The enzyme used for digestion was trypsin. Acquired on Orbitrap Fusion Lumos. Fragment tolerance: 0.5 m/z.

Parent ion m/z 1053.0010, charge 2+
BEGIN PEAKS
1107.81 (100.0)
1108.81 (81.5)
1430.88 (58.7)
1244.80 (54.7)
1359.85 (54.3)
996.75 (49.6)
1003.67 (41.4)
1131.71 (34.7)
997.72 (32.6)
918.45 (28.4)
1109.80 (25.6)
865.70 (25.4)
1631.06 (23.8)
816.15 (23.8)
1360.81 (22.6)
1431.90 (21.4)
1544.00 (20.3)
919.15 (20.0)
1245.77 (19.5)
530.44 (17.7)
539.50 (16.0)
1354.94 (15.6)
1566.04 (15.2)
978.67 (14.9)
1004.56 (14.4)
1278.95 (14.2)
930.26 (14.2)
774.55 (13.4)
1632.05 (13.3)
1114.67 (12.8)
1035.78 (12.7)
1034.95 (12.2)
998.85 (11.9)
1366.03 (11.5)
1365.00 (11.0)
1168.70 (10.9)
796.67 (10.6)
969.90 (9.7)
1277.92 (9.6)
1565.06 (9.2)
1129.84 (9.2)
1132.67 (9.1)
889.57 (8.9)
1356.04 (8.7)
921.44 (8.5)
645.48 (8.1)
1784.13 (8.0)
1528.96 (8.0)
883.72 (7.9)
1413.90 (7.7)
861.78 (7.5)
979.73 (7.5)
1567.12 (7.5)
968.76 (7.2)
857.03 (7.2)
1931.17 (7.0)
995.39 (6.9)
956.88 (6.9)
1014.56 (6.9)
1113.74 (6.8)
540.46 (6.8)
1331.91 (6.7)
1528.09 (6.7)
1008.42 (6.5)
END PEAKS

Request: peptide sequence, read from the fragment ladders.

Neutral precursor mass: 2103.987 Da, from m/z 1053.0010 at charge 2+.

The y series is read from the C-terminus and starts from water plus a proton (19.018):
y(n) 530.44: +511.42 = an unassigned stretch
y(n) 645.48: +115.04 = D
y(n) 774.55: +129.07 = E
y(n) 889.57: +115.02 = D
y(n) 1003.67: +114.10 = N
y(n) 1131.71: +128.04 = K/Q
y(n) 1244.80: +113.09 = L/I
y(n) 1359.85: +115.05 = D
y(n) 1430.88: +71.03 = A
y(n) 1544.00: +113.12 = L/I
y(n) 1631.06: +87.06 = S
Mass difference, last y ion to MH+: 473.93 = an unassigned stretch

The b series is read from the N-terminus and starts from a proton (1.007):
b(n) 861.78: +860.77 = an unassigned stretch
b(n) 1331.91: +470.13 = an unassigned stretch
b(n) 1784.13: +452.22 = an unassigned stretch
b(n) 1931.17: +147.04 = F
Final b -> MH+ less water: 155.81 = R

Given the precursor mass, the b ion at 1784.13 and the y ion at 530.44 break bonds that are 208.57 apart: a gap, perhaps A + H

Partial sequence: [gap 473.93]SLADL(K/Q)NDED[gap 208.57]FR. Mass does not tell L from I, so L stands for either.

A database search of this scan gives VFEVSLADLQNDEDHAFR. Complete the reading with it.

Gap 473.93 -> VFEV (474.248)
Gap 208.57 -> HA (208.096)
The peptide's calculated mass is 2103.986 Da.

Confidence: very high, 99%
Labelled peaks:
m/z 530.44: y4
m/z 645.48: y5
m/z 774.55: y6
m/z 889.57: y7
m/z 1003.67: y8
m/z 1131.71: y9
m/z 1244.80: y10
m/z 1359.85: y11
m/z 1430.88: y12
m/z 1544.00: y13
m/z 1631.06: y14
m/z 816.15: y14(2+)
m/z 865.70: y15(2+)
m/z 930.26: y16(2+)
m/z 861.78: b8
m/z 1331.91: b12
m/z 1784.13: b16
m/z 1931.17: b17
m/z 1113.74: y9-18
m/z 1114.67: y9-17
m/z 1413.90: y12-17
m/z 883.72: b16-18(2+)
m/z 1004.56: y8 13C
m/z 1132.67: y9 13C
m/z 1245.77: y10 13C
m/z 1360.81: y11 13C
m/z 1431.90: y12 13C
m/z 1632.05: y14 13C